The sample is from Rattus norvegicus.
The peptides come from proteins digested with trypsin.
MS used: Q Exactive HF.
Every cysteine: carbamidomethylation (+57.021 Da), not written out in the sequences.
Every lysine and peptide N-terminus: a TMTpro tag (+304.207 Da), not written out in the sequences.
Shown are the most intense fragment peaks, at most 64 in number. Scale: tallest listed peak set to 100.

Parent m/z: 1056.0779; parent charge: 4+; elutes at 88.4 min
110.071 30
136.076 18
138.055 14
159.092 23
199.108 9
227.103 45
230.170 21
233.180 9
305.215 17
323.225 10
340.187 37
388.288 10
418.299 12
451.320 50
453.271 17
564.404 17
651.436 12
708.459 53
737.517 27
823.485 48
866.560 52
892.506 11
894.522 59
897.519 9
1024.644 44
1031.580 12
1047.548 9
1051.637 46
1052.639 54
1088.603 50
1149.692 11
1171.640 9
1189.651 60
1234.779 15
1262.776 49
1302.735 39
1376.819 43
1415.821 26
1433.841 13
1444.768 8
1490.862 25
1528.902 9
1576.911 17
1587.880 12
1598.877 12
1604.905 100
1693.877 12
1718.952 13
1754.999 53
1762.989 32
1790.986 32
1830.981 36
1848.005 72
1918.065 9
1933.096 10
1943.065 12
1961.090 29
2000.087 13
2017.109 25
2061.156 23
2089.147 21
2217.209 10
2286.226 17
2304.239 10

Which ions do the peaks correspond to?
451.320 y1, 564.404 y2, 651.436 y3, 708.459 y4, 823.485 y5, 894.522 y6, 1031.580 y7, 1088.603 y8, 1189.651 y9, 1302.735 y10, 1415.821 y11, 1528.902 y12, 1754.999 y14, 1918.065 y15, 737.517 b1, 866.560 b2, 1052.639 b3, 1149.692 b4, 1262.776 b5, 1376.819 b6, 1433.841 b7, 1490.862 b8, 1604.905 b9, 1790.986 b10, 1848.005 b11, 1961.090 b12, 2089.147 b14, 2217.209 b15, 2304.239 b16, 1171.640 y9-H2O, 1587.880 b9-NH3, 1830.981 b11-NH3, 1943.065 b12-H2O, 2000.087 b13-H2O, 2286.226 b16-H2O, 1024.644 a3, 1234.779 a5, 1576.911 a9, 1762.989 a10, 1933.096 a12, 2061.156 a14, 199.108 int(PE-CO), 227.103 int(PE), 340.187 int(PEI), 453.271 int(PEII), 110.071 Imm-H, 136.076 Imm-Y, 159.092 Imm-W, 305.215 cleaved tag

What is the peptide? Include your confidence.
KEWPINGGNWGLGAQSYPEIIITGHADGSIK, probability 99%

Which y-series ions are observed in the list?
y1, y2, y3, y4, y5, y6, y7, y8, y9, y10, y11, y12, y14 and y15.

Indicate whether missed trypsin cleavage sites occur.
Yes; the enzyme missed 1, after K1.